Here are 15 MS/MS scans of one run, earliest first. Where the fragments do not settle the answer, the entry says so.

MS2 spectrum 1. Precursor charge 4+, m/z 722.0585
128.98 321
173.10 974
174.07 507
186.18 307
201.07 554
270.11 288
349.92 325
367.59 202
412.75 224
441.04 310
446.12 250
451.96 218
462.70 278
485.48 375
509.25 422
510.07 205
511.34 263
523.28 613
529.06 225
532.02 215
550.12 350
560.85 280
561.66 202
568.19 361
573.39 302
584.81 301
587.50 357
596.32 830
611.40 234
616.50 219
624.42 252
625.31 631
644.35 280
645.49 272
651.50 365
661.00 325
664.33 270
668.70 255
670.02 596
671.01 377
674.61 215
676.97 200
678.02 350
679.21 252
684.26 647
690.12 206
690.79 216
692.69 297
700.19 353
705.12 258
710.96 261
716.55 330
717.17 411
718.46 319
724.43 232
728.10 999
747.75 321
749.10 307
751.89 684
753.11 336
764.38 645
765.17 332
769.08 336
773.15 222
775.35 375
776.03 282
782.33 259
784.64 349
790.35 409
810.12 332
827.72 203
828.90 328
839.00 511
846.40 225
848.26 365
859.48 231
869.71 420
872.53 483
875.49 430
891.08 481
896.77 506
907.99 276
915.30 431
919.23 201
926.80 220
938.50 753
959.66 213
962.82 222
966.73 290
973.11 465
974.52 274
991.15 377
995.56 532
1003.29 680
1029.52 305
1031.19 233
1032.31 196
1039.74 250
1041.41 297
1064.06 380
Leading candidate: not identified
Observed mass: 2884.205 Da

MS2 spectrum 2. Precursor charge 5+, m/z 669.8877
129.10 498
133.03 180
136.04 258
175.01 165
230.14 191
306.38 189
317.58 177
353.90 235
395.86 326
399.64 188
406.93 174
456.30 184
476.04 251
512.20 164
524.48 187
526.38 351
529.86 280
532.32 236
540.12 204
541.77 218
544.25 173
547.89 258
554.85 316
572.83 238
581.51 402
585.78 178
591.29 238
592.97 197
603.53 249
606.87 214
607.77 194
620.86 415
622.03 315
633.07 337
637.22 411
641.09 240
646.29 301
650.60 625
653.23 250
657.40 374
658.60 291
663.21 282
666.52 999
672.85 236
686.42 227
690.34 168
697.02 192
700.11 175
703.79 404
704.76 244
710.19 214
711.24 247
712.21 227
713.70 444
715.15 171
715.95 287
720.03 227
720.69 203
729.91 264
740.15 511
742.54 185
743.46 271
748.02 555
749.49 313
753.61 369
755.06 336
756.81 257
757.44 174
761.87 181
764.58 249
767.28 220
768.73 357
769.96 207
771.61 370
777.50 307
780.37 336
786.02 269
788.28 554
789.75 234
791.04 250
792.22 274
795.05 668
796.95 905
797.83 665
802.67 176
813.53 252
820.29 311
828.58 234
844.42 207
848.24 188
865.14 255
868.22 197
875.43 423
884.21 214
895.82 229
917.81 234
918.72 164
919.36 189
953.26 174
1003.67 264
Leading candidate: no confident match
Observed mass: 3344.402 Da

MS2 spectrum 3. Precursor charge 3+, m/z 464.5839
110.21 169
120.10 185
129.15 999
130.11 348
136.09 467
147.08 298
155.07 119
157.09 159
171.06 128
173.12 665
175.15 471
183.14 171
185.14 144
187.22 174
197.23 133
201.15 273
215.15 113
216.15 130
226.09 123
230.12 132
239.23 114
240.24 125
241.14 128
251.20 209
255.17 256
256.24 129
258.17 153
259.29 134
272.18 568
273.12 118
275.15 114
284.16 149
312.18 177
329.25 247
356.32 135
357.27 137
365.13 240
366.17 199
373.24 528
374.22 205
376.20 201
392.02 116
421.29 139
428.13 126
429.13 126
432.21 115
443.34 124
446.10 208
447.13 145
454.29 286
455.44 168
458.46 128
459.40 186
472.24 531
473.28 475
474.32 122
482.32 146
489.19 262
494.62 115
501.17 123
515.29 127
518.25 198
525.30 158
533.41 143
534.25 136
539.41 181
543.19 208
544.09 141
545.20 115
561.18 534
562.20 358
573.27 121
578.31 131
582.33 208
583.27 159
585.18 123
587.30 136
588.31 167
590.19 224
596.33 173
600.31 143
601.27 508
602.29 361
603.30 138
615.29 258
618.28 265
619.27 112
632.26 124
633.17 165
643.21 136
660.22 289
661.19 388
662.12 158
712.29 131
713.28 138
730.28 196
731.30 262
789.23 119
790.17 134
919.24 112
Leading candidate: KESSSAAIEITQK [0.99]
Intensity explained: 15%
Observed mass: 1390.730 Da
Fragment ions:
ion	m/z
y1	147.08
b3²⁺	173.12
y2	275.15
y3	376.20
y4	489.19
b5-H2O	501.17
b6	590.19
y5	618.28
y5 13C	619.27
y12²⁺	632.26
b7	661.19
b7 13C	662.12
y6	731.30

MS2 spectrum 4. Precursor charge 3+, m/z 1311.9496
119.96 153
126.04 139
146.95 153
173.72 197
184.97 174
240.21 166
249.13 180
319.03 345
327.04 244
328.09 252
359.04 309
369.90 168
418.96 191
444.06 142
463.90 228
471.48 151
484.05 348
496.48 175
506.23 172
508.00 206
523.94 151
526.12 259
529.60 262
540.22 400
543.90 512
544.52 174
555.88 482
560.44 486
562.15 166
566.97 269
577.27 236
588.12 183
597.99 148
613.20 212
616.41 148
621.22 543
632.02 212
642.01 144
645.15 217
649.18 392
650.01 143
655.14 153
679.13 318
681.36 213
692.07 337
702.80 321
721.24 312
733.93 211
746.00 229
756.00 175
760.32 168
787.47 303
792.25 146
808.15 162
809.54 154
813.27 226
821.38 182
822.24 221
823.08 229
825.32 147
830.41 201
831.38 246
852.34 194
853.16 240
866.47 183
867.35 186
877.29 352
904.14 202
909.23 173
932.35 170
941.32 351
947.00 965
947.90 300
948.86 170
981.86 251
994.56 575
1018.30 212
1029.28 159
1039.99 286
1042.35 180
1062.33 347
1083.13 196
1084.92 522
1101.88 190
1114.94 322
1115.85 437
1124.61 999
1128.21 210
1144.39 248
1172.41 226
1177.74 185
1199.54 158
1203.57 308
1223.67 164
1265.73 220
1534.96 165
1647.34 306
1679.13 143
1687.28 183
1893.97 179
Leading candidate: no confident match
Observed mass: 3932.827 Da

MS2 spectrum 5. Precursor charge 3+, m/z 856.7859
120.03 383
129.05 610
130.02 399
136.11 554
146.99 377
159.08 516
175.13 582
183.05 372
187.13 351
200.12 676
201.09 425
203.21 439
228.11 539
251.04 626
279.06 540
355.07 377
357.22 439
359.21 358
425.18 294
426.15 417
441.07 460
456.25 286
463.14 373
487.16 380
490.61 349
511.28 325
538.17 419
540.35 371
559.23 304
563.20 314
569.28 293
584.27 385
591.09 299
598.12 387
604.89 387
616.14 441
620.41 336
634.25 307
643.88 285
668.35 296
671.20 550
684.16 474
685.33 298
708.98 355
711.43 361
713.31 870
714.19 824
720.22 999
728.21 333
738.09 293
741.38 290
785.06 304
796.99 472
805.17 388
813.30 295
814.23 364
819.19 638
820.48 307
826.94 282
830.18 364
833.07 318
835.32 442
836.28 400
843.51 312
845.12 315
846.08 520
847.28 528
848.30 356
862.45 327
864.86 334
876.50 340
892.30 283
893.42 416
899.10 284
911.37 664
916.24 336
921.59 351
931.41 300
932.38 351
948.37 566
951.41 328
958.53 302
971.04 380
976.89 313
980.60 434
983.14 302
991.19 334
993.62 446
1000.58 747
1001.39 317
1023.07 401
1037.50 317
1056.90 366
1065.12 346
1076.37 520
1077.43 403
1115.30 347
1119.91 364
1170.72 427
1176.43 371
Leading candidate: NINNLTLNLQSVESQTQSPKPSR [0.85]
Intensity explained: 13%
Observed mass: 2567.336 Da
Fragment ions:
ion	m/z
y1	175.13
a2	200.12
b2	228.11
y3	359.21
b4	456.25
y4	487.16
b5	569.28
y5	584.27
y6	671.20
y16²⁺	893.42
y18²⁺	1000.58

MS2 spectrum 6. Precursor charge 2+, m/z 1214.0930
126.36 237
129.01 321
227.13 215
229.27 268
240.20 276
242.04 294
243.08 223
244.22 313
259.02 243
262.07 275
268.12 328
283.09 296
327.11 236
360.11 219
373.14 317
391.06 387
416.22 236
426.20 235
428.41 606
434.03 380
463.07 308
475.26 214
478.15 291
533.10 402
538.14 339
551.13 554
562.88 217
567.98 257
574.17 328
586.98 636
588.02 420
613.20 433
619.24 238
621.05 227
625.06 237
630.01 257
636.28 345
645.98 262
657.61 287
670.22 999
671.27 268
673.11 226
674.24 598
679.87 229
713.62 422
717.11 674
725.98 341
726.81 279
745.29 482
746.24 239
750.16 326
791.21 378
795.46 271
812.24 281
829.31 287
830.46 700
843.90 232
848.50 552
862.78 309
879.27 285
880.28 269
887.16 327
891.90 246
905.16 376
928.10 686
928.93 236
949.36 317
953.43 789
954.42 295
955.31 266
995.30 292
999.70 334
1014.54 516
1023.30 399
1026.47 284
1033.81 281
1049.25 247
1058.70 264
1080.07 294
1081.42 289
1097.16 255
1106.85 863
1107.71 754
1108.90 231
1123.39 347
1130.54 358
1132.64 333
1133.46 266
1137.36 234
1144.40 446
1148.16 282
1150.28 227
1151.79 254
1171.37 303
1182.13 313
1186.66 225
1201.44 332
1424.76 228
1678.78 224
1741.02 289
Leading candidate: YPMGGLMPGQTVGGGAPGEPVTPTR [0.60]
Observed mass: 2426.171 Da
Fragment ions:
ion	m/z
y3	373.14
a5	478.15
b6	619.24
y6	670.22
y6 13C	671.27
b7	750.16
y17²⁺	791.21
b8-H2O	829.31
y19²⁺	905.16
y9	953.43
y9 13C	954.42
b10-H2O	1014.54
y11	1081.42
y24²⁺	1132.64

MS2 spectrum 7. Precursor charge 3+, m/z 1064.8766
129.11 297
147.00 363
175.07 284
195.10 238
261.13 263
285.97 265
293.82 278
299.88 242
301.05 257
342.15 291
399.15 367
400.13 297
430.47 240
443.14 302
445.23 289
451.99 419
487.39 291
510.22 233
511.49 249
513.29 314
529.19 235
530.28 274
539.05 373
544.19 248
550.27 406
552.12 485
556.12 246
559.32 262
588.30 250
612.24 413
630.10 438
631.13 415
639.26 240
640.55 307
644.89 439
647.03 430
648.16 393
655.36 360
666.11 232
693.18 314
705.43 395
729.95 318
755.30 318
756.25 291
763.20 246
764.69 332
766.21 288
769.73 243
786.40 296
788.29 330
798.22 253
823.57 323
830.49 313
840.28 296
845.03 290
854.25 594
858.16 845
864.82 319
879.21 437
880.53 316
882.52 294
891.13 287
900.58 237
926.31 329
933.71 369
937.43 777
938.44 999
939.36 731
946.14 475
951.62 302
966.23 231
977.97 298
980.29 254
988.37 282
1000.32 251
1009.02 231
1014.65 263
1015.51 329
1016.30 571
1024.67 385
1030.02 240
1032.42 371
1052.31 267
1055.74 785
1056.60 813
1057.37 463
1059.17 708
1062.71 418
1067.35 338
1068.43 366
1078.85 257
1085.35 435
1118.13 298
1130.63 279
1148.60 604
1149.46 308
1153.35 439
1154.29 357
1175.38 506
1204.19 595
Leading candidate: EMVGIQQTATENLAHPSQISSSQPALDLVK [0.90]
Intensity explained: 16%
Species: Drosophila melanogaster
Observed mass: 3191.608 Da
Fragment ions:
ion	m/z
y1-H2O	129.11
y1	147.00
b2	261.13
b3-H2O or y3-NH3	342.15
b5	530.28
y7	755.30
y22³⁺	769.73
b7	786.40
y16²⁺	854.25
y26³⁺	926.31
y18²⁺	946.14
p-H2O³⁺	1059.17
b20²⁺	1068.43
y21²⁺	1118.13
y23²⁺	1204.19

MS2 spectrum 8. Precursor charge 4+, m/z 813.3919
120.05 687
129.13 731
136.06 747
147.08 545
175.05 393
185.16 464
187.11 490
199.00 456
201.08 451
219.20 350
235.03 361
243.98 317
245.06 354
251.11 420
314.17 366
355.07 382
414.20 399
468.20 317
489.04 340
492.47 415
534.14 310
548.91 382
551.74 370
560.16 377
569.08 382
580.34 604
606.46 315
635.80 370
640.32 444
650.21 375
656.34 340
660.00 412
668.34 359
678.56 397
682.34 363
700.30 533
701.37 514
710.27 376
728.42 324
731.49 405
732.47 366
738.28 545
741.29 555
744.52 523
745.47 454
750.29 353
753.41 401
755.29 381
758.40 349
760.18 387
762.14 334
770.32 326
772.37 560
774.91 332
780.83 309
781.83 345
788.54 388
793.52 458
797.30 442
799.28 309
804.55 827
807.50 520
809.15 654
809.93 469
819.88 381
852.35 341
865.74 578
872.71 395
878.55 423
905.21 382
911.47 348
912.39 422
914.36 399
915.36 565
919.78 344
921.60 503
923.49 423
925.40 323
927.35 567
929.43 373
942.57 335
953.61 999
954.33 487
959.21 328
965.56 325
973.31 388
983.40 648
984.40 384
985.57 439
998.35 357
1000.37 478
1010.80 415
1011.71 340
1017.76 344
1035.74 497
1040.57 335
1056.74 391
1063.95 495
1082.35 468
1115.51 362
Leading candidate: unidentified
Observed mass: 3249.538 Da

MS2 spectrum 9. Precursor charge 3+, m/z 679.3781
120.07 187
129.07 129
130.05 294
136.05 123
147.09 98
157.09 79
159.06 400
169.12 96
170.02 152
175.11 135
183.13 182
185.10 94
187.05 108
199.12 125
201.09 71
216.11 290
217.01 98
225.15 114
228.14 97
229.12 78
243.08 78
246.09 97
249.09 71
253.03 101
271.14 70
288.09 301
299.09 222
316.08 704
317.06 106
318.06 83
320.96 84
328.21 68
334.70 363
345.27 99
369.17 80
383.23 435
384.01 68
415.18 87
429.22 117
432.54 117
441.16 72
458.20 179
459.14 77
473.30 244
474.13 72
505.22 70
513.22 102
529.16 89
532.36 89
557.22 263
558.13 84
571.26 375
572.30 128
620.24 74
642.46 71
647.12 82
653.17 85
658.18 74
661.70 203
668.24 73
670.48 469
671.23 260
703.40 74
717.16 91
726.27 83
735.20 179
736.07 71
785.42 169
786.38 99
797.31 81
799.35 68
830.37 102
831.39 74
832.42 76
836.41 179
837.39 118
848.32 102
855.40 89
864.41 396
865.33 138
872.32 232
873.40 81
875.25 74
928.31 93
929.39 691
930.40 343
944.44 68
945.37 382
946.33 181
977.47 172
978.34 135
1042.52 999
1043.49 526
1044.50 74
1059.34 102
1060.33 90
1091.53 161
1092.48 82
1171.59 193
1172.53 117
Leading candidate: none found
Observed mass: 2035.112 Da

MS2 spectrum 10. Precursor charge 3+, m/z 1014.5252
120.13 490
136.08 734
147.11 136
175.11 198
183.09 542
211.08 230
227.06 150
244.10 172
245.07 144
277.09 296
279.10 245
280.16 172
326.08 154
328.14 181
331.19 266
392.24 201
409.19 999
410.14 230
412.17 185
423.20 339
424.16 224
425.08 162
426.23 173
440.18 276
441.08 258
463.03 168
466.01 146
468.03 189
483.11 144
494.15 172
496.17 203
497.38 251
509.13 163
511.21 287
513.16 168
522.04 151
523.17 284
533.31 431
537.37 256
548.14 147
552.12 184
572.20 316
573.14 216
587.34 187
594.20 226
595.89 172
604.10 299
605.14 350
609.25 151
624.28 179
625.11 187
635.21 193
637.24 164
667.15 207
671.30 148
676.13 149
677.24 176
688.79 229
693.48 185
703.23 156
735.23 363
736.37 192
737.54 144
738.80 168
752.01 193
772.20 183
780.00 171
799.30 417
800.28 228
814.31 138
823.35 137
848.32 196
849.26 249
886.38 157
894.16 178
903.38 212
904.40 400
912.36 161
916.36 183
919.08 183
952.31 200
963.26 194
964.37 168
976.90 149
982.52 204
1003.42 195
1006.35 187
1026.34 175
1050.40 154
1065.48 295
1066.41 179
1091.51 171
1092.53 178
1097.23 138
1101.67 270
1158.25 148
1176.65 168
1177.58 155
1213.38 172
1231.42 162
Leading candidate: LPLTALQSQLFYIANNYQDIYYPHR [0.85]
Intensity explained: 27%
Observed mass: 3040.554 Da
Fragment ions:
ion	m/z
imm F	120.13
imm Y	136.08
y1	175.11
a2	183.09
b2	211.08
y3	409.19
y3 13C	410.14
b5	496.17
b10²⁺	533.31
y4	572.20
b6	609.25
y5	735.23
y5 13C	736.37
y6	848.32
b10	1065.48
b10 13C	1066.41
y8	1091.51

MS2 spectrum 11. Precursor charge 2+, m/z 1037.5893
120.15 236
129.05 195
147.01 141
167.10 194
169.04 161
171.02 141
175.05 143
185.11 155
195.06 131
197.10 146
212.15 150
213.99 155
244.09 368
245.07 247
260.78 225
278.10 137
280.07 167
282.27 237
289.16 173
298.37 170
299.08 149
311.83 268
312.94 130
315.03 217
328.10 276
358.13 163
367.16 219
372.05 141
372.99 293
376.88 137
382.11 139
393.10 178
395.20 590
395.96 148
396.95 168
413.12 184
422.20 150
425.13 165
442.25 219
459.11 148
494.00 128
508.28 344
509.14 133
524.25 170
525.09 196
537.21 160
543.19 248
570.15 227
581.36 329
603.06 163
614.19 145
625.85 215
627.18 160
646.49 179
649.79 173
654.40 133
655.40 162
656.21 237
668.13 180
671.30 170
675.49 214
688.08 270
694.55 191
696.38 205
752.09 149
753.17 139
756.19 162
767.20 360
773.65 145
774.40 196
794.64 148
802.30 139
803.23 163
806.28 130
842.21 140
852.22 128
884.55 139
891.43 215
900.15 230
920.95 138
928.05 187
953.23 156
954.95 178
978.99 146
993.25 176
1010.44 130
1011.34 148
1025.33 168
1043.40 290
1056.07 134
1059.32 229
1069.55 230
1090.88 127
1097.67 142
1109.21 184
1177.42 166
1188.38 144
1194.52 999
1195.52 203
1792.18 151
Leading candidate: WWPAIILPPTEVPSNILK [0.45]
Observed mass: 2073.164 Da
Fragment ions:
ion	m/z
y1	147.01
b2 or y3	372.99
y6	671.30
b6	767.20
y11	1194.52
y11 13C	1195.52

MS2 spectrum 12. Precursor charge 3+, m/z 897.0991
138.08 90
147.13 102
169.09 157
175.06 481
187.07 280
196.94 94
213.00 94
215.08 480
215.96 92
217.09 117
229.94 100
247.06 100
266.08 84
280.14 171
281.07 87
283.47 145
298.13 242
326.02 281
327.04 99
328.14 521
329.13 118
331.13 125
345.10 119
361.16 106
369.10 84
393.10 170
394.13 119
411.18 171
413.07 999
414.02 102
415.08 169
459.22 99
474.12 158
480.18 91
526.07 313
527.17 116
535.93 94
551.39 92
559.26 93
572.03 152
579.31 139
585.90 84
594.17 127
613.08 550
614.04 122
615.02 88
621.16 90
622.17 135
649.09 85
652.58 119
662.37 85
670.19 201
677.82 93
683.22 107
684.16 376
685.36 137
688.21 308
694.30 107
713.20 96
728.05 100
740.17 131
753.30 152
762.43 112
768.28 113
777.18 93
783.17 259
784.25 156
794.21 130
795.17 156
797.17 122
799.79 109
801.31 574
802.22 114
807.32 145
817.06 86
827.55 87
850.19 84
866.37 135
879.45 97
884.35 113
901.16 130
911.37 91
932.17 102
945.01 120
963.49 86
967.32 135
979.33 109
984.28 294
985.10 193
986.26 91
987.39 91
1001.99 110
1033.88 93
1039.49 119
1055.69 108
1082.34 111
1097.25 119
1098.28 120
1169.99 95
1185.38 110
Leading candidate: unknown
Observed mass: 2688.275 Da

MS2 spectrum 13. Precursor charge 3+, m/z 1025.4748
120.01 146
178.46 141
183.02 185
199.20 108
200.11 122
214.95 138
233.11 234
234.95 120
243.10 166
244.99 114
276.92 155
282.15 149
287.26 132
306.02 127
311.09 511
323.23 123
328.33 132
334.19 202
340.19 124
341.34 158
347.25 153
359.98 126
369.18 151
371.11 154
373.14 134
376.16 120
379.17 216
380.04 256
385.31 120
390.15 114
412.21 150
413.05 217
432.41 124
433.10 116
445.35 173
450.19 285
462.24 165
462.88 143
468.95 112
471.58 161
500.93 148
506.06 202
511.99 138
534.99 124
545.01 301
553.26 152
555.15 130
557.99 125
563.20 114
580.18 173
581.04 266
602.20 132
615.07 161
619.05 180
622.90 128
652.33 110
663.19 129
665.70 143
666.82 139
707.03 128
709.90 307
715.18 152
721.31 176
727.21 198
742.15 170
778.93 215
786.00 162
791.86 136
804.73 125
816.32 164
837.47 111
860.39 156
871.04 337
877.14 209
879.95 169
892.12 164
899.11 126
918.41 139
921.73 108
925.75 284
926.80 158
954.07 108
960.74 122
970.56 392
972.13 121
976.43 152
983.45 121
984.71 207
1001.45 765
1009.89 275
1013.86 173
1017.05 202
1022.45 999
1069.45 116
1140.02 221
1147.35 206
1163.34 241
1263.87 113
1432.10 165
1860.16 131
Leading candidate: unknown
Observed mass: 3073.403 Da

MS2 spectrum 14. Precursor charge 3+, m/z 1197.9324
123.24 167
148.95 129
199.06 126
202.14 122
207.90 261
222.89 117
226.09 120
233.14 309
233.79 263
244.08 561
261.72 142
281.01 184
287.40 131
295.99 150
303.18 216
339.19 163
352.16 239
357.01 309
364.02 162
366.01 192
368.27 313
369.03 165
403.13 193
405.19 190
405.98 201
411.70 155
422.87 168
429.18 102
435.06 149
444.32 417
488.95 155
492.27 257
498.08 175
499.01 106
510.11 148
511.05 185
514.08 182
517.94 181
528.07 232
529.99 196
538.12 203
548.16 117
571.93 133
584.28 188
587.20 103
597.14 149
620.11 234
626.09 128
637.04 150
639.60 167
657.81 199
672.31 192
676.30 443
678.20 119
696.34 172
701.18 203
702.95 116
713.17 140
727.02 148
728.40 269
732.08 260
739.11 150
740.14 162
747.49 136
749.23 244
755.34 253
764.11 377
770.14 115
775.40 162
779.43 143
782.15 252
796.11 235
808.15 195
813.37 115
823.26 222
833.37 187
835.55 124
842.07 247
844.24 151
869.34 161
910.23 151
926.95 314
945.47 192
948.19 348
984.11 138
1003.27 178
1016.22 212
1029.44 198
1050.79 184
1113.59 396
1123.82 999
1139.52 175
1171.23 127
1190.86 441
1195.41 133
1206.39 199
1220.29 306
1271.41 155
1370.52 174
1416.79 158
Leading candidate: unidentified
Observed mass: 3590.775 Da

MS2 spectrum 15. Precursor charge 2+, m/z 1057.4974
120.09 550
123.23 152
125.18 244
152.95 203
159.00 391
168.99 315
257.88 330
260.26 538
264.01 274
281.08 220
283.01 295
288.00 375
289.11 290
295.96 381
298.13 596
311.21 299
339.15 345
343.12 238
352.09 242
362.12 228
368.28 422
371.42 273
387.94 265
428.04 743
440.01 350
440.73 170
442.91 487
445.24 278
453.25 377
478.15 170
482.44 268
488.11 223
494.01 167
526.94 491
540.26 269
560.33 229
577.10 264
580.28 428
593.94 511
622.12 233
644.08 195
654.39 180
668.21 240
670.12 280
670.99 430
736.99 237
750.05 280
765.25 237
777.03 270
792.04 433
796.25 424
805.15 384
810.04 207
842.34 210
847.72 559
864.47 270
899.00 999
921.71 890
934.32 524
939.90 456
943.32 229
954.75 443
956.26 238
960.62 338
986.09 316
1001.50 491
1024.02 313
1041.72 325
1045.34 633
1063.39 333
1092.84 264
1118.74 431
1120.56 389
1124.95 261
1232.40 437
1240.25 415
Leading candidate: unassigned
Observed mass: 2112.980 Da

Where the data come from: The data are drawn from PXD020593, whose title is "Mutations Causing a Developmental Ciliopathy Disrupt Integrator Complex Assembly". Organisms in this study: Drosophila melanogaster and Homo sapiens. Cleaved with trypsin. Tandem mass spectra were obtained on Orbitrap Fusion. Fragments were measured at unit resolution, so match them within 0.5 m/z.